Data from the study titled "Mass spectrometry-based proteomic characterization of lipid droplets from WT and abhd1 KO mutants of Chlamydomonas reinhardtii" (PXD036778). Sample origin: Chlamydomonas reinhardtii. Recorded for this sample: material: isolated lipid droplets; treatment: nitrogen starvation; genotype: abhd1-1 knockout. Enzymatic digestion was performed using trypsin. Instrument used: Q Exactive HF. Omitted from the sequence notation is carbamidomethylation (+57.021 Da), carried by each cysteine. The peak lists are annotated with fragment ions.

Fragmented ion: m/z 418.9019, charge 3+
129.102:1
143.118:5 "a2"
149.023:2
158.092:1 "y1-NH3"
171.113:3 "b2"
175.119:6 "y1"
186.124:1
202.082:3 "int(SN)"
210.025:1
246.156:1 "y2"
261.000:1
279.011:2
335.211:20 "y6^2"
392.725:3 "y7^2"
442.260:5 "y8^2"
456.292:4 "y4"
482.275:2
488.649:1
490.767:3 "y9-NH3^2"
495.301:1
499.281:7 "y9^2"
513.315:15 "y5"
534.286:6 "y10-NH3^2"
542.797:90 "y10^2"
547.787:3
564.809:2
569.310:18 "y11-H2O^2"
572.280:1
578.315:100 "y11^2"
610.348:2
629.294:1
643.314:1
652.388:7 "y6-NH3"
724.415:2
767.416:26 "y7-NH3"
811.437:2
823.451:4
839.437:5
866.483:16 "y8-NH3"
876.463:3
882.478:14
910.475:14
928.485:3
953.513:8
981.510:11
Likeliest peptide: VASNVDRGPLAR
Assignment confidence: 99%
Mass error: -0.1 ppm; Share of listed intensity explained: 79%; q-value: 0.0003; Organism: Chlamydomonas reinhardtii; Observed mass: 1253.684 Da; Order not shown by the fragments: P9-L10